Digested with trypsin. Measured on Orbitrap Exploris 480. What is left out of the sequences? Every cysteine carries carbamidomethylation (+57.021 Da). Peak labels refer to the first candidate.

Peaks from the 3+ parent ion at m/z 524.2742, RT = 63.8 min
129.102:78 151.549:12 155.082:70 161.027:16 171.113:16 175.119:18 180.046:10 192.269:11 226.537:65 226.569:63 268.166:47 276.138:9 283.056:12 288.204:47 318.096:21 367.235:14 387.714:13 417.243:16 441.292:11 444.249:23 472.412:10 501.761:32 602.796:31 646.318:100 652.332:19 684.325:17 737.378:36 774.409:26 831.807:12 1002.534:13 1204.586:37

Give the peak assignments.
175.119 y1; 288.204 y2; 417.243 y3; 646.318 y5; 774.409 y6; 387.714 y6^2+; 444.249 y7^2+; 1002.534 y8; 501.761 y8^2+; 1204.586 y10; 602.796 y10^2+; 652.332 y11^2+; 737.378 y13^2+; 155.082 b2; 268.166 b3; 367.235 b4; 684.325 b7; 171.113 int GL; 318.096 int SDD

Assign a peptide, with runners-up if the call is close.
1. PGLVSDDLKNDELR [near certain]

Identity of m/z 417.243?
Assignment for m/z 417.243: y3, i.e. the last 3 residues (ELR), charge 1+.

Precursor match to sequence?
Using the theoretical m/z of 524.2739, one obtains an error of +0.6 ppm.